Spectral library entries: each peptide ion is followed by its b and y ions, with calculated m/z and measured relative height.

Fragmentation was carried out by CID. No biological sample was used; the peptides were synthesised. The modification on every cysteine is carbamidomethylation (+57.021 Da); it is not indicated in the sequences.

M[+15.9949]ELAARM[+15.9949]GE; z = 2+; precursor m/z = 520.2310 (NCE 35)
205.0819   0.03 y(2)
277.0853   0.36 b(2)
325.6500   0.05 y(6)(2+)
352.1173   0.10 y(3)
382.1920   0.03 y(7)(2+)
390.1693   0.63 b(3)
418.1937   0.12 b(7)(2+)
446.7044   0.19 b(8)(2+)
461.2065   0.37 b(4)
508.2184   0.35 y(4)
532.2436   0.06 b(5)
579.2555   0.60 y(5)
650.2927   1.00 y(6)
688.3447   0.14 b(6)
763.3767   0.63 y(7)
835.3801   0.06 b(7)
892.4193   0.05 y(8)

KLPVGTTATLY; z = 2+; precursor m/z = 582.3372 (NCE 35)
182.0812   0.25 y(1)
242.1863   0.23 b(2)
295.1652   0.26 y(2)
339.2391   0.01 b(3)
396.2129   0.07 y(3)
435.2582   0.10 b(9)(2+)
438.3075   0.25 b(4)
467.2500   0.03 y(4)
491.8002   0.73 b(10)(2+)
495.3289   0.04 b(5)
568.2977   0.15 y(5)
596.3766   0.15 b(6)
669.3454   0.02 y(6)
697.4243   0.06 b(7)
726.3668   0.18 y(7)
768.4614   0.18 b(8)
825.4352   0.03 y(8)
869.5091   0.48 b(9)
922.4880   0.63 y(9)
982.5931   1.00 b(10)

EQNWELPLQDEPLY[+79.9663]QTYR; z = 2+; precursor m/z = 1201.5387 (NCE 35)
439.2299   0.02 y(3)
558.2307   0.02 b(4)
567.2885   0.06 y(4)
687.2733   0.04 b(5)
696.7952   0.01 y(10)(2+)
800.3574   0.11 b(6)
801.8636   0.05 y(12)(2+)
810.3182   0.05 y(5)
858.4056   0.09 y(13)(2+)
923.4023   0.02 y(6)
1010.4942   0.04 b(8)
1015.9666   0.05 y(15)(2+)
1020.4550   0.28 y(7)
1072.9880   0.07 y(16)(2+)
1138.5527   0.05 b(9)
1149.4976   0.10 y(8)
1253.5797   0.04 b(10)
1264.5245   0.13 y(9)
1382.6223   0.08 b(11)
1392.5831   0.02 y(10)
1505.6672   0.06 y(11)
1602.7200   1.00 y(12)
1715.8041   0.19 y(13)
1835.7888   0.03 b(14)
1844.8467   0.03 y(14)

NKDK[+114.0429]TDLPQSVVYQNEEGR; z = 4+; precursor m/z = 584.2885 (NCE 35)
232.1404   0.05 y(2)
243.1452   0.02 b(2)
302.6379   0.03 y(5)(2+)
342.8453   0.02 b(8)(3+)
358.1721   0.06 b(3)
361.1830   0.21 y(3)
366.6672   0.05 y(6)(2+)
408.6960   0.03 b(6)(2+)
414.5422   0.01 b(10)(3+)
447.5650   0.03 b(11)(3+)
448.1989   0.21 y(7)(2+)
465.2380   0.09 b(7)(2+)
480.5878   0.19 b(12)(3+)
490.2256   0.18 y(4)
497.7331   0.04 y(8)(2+)
513.7643   0.02 b(8)(2+)
534.9423   0.23 b(13)(3+)
547.2673   0.03 y(9)(2+)
577.7936   0.01 b(9)(2+)
600.3100   0.01 b(4)
604.2686   0.42 y(5)
615.6428   0.13 b(15)(3+)
621.3097   0.07 b(10)(2+)
658.6570   0.26 b(16)(3+)
659.6606   0.10 y(16)(3+)
670.8439   0.62 b(11)(2+)
698.0029   0.02 y(17)(3+)
701.3577   0.01 b(5)
703.3389   0.05 y(12)(2+)
720.3781   1.00 b(12)(2+)
720.6783   0.85 b(18)(3+)
732.3271   0.11 y(6)
759.8810   0.02 y(13)(2+)
801.9097   0.18 b(13)(2+)
816.3846   0.02 b(6)
865.9390   0.21 b(14)(2+)
895.3904   0.06 y(7)
922.9605   0.05 b(15)(2+)
929.4687   0.03 b(7)
994.4589   0.02 y(8)

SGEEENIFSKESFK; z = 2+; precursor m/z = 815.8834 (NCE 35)
274.1034   0.13 b(3)
294.1812   0.11 y(2)
381.2133   0.41 y(3)
403.1460   0.23 b(4)
436.7292   0.03 y(7)(2+)
493.2713   0.08 y(8)(2+)
510.2558   0.54 y(4)
532.1885   0.51 b(5)
550.2928   0.09 y(9)(2+)
561.2591   0.02 b(10)(2+)
614.8140   0.05 y(10)(2+)
638.3508   0.03 y(5)
646.2314   0.22 b(6)
669.2964   0.04 b(12)(2+)
679.3353   0.32 y(11)(2+)
725.3828   0.06 y(6)
742.8306   0.05 b(13)(2+)
743.8566   0.19 y(12)(2+)
759.3156   0.84 b(7)
772.3674   0.08 y(13)(2+)
872.4512   0.02 y(7)
985.5353   0.04 y(8)
1099.5782   1.00 y(9)
1121.5110   0.26 b(10)
1228.6208   0.42 y(10)
1250.5536   0.32 b(11)
1337.5856   0.16 b(12)
1357.6635   0.10 y(11)
1484.6539   0.21 b(13)
1486.7061   0.02 y(12)

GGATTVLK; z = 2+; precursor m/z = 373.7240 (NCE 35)
115.0502   0.09 b(2)
147.1128   0.30 y(1)
186.0873   0.26 b(3)
260.1969   0.24 y(2)
281.1840   0.01 y(5)(2+)
287.1350   0.20 b(4)
316.7025   0.57 y(6)(2+)
345.2133   0.18 y(7)(2+)
359.2653   0.18 y(3)
388.1827   0.03 b(5)
460.3130   0.47 y(4)
487.2511   0.09 b(6)
561.3607   1.00 y(5)
600.3351   0.32 b(7)
632.3978   0.59 y(6)

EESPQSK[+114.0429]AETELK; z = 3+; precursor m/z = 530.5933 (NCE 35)
195.1234   0.03 y(3)(2+)
245.6472   0.02 y(4)(2+)
259.0925   0.04 b(2)
260.1969   0.16 y(2)
310.1685   0.07 y(5)(2+)
346.1245   0.19 b(3)
389.2395   0.14 y(3)
443.1772   0.07 b(4)
450.7065   0.04 b(7)(2+)
466.7560   0.36 y(7)(2+)
486.2251   0.20 b(8)(2+)
490.2871   0.52 y(4)
510.2720   0.93 y(8)(2+)
550.7463   0.02 b(9)(2+)
571.2358   0.04 b(5)
574.3013   0.08 y(9)(2+)
601.2702   0.08 b(10)(2+)
619.3297   0.87 y(5)
622.8277   1.00 y(10)(2+)
658.2679   0.08 b(6)
666.3437   0.49 y(11)(2+)
690.3668   0.76 y(6)
722.3336   0.05 b(12)(2+)
730.8650   0.04 y(12)(2+)